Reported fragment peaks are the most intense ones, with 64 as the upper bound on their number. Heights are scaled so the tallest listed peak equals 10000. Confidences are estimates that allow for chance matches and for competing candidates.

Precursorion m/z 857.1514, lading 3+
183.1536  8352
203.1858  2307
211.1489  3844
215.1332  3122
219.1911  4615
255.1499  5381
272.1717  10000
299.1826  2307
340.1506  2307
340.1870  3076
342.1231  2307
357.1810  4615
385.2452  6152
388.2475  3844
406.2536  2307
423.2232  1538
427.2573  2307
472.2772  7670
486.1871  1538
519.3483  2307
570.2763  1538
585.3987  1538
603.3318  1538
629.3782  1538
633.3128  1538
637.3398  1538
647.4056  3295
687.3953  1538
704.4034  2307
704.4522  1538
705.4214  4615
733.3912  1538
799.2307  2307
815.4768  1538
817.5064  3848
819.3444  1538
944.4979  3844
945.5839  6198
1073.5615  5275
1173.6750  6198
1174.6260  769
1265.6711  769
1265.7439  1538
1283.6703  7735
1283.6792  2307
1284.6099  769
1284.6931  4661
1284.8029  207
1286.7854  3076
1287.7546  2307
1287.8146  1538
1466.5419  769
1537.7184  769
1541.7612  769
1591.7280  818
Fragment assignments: 272.1717 (y(2)), 815.4768 (y(7)), 944.4979 (y(8)), 1073.5615 (y(9)), 1283.6792 (y(11)), 406.2536 (b(1)), 519.3483 (b(2)), 647.4056 (b(3)), 817.5064 (b(5)), 945.5839 (b(6)), 1173.6750 (b(8)), 1286.7854 (b(9)), 255.1499 (y(2)-17), 1265.6711 (y(11)-18), 687.3953 (b(4)-17), 340.1870 (internal PLE)
ID: [+304.2054]-TLQGLQLDLPLEEETLSLPR 99%
Modifications: an iTRAQ 8-plex tag on the N-terminus
Molecular formula: C107[13C]7H193N28[15N]O37
Theoretical neutral mass: 2568.4317 Da
Precursor error: +0.2 ppm
Bonds covered: 11 of 19
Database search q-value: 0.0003
Source protein: Laminin subunit beta-3 (LAMB3, Q13751)
Protein's organism: Homo sapiens
Precursor neutral mass: 2568.432 Da
Order not shown by the fragments: G4-L5, L7-D8, P10-L11, E14-L18, P19-R20

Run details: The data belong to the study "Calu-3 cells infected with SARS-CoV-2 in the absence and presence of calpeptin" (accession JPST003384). The sample was obtained from Homo sapiens. Sample details: strain: Calu-3; material: cells. Peptides were produced with trypsin as the protease. Mass spectrometer used: TripleTOF 5600.